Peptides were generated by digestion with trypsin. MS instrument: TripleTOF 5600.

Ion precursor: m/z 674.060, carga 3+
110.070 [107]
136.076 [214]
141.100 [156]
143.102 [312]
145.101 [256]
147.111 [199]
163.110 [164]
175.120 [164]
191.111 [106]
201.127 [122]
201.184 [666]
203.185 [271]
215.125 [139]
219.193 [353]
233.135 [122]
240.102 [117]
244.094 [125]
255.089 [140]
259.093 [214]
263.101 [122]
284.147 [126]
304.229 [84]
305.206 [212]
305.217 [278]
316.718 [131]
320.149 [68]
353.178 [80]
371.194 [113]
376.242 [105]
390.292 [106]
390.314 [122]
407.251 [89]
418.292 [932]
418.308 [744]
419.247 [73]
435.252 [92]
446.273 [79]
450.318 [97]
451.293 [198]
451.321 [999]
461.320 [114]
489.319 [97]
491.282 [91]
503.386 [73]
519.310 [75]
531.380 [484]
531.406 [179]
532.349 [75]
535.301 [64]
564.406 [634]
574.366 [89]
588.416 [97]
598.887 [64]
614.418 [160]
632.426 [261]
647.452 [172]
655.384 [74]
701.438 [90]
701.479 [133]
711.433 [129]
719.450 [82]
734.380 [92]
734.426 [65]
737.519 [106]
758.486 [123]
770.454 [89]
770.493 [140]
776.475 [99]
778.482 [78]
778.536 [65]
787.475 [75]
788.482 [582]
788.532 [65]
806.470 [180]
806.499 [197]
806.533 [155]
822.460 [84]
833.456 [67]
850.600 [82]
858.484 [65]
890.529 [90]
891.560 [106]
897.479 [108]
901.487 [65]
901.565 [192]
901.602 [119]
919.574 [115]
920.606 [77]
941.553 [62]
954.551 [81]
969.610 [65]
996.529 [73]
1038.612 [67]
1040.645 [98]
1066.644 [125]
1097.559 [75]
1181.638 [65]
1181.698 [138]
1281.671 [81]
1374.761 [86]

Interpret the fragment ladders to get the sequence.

For precursor m/z 674.060 and charge 3+: neutral mass 2019.158 Da.

y series, read from the C-terminus, starting from water plus a proton (19.018):
y1 451.321: +432.303 = K(+304.21)
y2 564.406: +113.085 = L/I
y3 711.433: +147.027 = M(+15.99)
From the last y ion to the whole peptide (MH+): 1308.73 = a stretch of undetermined residues

Reading from the N-terminal end, the b series starts at a proton (1.007):
b1 418.292: +417.285 = L/I with the terminal +304.21
b2 531.380: +113.088 = L/I
b3 632.426: +101.046 = T
b4 719.450: +87.024 = S
b5 806.499: +87.049 = S
b6 919.574: +113.075 = L/I
b7 1066.644: +147.070 = F

The complement of y 711.433 lies 243.10 from b 1066.644: possibly D + Q, or E + N, or G + W

Putting the steps together: (itraq8)-LLTSSLF[243.10 Da]M(ox)LK(itraq8). This is not a full sequence. L stands for leucine or isoleucine, which have the same mass.

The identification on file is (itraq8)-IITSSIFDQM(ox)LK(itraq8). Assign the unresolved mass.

The gap of 243.10 is DQ, calculated 243.086.
Total: 2019.154 Da calculated, 2019.158 Da from the precursor.

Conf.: high
Identified fragments: y1+ (451.321); y2+ (564.406); y3+ (711.433); b1+ (418.292); b2+ (531.380); b3+ (632.426); b4+ (719.450); b5+ (806.499); b6+ (919.574); b7+ (1066.644); y4-NH3+ (822.460); b3-H2O+ (614.418); b4-H2O+ (701.438); b5-H2O+ (788.482); b6-H2O+ (901.565); a2+ (503.386)